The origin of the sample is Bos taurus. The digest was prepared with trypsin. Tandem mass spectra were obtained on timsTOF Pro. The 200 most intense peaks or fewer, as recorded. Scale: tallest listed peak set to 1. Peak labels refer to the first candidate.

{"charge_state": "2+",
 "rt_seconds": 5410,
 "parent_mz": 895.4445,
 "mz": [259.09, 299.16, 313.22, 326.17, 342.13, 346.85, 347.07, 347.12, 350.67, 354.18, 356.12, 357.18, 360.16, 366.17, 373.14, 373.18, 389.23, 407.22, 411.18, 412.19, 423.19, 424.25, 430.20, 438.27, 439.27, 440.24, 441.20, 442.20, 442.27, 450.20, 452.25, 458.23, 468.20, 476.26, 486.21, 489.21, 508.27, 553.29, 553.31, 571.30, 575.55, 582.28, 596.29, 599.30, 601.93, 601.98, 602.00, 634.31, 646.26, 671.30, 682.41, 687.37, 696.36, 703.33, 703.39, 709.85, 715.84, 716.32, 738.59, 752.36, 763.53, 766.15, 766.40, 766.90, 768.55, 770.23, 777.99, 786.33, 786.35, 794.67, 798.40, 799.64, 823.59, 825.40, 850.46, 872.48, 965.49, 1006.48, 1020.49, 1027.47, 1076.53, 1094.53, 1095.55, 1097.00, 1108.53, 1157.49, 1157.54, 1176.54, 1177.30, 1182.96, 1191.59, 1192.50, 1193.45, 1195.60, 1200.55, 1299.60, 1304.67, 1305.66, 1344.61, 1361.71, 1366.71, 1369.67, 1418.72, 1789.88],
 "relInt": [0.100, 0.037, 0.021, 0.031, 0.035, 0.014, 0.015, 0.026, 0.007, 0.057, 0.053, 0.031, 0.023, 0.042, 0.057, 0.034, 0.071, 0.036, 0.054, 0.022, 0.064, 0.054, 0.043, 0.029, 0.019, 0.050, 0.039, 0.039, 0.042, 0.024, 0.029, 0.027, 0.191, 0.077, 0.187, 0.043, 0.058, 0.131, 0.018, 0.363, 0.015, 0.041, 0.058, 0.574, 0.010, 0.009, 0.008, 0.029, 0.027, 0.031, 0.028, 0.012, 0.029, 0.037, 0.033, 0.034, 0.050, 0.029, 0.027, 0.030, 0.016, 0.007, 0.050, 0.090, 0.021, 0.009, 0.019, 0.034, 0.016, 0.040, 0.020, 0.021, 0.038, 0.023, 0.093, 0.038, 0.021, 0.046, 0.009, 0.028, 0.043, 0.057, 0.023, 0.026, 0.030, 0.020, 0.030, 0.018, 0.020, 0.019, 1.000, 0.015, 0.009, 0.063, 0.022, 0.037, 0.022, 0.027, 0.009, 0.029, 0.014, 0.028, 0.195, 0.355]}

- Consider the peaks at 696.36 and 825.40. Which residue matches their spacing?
  Spacing 129.04 -> glutamate (E), residue mass 129.04.

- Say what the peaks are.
  389.23 = y3+ +LEK, 476.26 = y4+ +S, 703.39 = y6+ +LN, 850.46 = y7+ +F, 965.49 = y8+ +D, 1094.53 = y9+ +E, 1191.59 = y10+ +P, 596.29 = y10++, 1304.67 = y11+ +L, 1361.71 = y12+ +G, 1418.72 = y13+ +G, 709.85 = y13++, 766.40 = y14++ +L, 259.09 = b2+ +EE, 486.21 = b5+ +LGG, 599.30 = b6+ +L, 696.36 = b7+ +P, 825.40 = b8+ +E, 1200.55 = b11+ +DFL, 1076.53 = y9-H2O+, 411.18 = b4-H2O+, 468.20 = b5-H2O+, 571.30 = a6+, 1789.88 = precursor+, 342.13 = int PED, 357.18 = int ELGG, 716.32 = int PEDFLN, 766.90 = y14++ iso1

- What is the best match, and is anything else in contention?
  {"EELGGLPEDFLNSLEK": "confident"}

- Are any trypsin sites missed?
  No site was missed.

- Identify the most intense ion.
  Peak at m/z 1191.59, assigned y10+: the last 10 residues (PEDFLNSLEK), charge 1+.